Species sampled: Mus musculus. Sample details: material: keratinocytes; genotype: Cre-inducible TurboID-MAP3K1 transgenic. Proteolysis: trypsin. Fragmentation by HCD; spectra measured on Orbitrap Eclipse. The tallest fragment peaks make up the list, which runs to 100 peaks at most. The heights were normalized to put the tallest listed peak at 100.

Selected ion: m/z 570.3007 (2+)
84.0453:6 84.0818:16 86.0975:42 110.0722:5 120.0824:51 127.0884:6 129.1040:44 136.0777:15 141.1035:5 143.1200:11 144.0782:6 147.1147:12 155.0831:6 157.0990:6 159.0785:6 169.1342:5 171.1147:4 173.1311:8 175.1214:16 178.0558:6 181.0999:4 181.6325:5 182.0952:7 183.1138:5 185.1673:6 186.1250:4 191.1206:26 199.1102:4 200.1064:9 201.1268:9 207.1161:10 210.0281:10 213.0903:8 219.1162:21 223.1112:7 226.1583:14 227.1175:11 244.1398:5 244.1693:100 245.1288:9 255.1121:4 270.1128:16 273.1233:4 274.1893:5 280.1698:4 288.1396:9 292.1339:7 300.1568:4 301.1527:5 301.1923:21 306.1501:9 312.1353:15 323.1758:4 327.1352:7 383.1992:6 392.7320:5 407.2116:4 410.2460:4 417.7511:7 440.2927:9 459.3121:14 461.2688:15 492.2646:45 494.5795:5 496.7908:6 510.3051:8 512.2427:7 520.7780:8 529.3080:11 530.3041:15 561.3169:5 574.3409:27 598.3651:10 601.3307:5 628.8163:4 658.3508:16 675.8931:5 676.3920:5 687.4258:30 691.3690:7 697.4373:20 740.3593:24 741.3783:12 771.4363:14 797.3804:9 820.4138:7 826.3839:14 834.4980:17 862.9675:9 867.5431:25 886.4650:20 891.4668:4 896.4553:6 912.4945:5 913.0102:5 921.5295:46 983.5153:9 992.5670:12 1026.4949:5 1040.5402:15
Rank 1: VGPDLELD(+57.02)PK - 70%; else something else - 30%
Fragment ions:
84.05 → imm E-H2O
84.08 → imm K-NH3
86.10 → imm L/I
129.10 → a2
147.11 → y1
157.10 → b2
226.16 → a3
244.17 → y2
270.11 → internal GPD
383.20 → internal LD(+57.02)P
492.26 → y8++
512.24 → internal ELD(+57.02)P
520.78 → y9++
529.31 → y4
658.35 → y5
740.36 → internal PDLELD(+57.02)
771.44 → y6
886.47 → y7
896.46 → b8
983.52 → y8
1040.54 → y9